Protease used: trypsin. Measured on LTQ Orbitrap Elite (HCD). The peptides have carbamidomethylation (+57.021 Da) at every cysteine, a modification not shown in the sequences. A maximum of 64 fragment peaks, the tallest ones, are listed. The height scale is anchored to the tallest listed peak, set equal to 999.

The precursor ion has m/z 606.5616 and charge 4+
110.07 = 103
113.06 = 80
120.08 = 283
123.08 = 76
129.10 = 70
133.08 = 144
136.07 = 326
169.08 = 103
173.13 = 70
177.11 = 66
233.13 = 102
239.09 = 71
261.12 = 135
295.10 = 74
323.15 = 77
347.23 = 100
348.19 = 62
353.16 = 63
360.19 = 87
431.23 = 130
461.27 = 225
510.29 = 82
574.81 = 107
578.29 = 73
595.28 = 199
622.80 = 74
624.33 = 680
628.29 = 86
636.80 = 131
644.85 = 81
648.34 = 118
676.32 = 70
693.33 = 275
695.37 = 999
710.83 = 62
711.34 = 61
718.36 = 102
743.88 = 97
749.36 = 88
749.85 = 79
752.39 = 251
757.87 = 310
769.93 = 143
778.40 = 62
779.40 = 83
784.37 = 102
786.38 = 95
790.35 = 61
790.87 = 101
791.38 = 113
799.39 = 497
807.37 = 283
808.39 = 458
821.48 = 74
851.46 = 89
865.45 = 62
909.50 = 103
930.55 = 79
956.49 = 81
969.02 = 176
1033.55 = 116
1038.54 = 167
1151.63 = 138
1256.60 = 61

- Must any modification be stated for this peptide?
  Modifications to report: none.

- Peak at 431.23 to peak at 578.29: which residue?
  Observed 147.06, residue mass 147.07, matched to phenylalanine (F).

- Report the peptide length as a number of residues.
  Number of residues: 21.

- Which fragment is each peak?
  695.37 [y6]; 624.33 [y5]; 799.39 [b14-H2O²⁺]; 808.39 [b14²⁺]; 136.07 [imm Y]; 757.87 [b13²⁺]; 120.08 [imm F]; 807.37 [b7]; 752.39 [y13²⁺]; 461.27 [y4]; 1038.54 [y9]; 1151.63 [y10]; 261.12 [b2]; 636.80 [b11²⁺]; 431.23 [b4]; 110.07 [imm H]; 909.50 [y8]; 233.13 [a2]; 347.23 [y3]; 743.88 [y13-NH3²⁺]; 749.36 [b13-NH3²⁺]; 360.19 [b3]; 628.29 [b11-NH3²⁺]; 644.85 [y11²⁺]; 578.29 [b5]; 129.10 [y1-H2O]; 353.16 [internal-NTH]; 348.19 [y6²⁺]

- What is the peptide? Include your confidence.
  - YPVAFDNINTHIETLAYNSLK - 95%

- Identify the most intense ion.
  Ion: y6. m/z: 695.37. Corresponds to the last 6 residues (AYNSLK), charge 1+.

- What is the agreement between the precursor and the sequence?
  theoretical_mz=606.5615; error=+0.2 ppm.

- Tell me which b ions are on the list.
  b2, b3, b4, b5, b7, b11, b13 and b14.

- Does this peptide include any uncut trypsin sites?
  None were missed.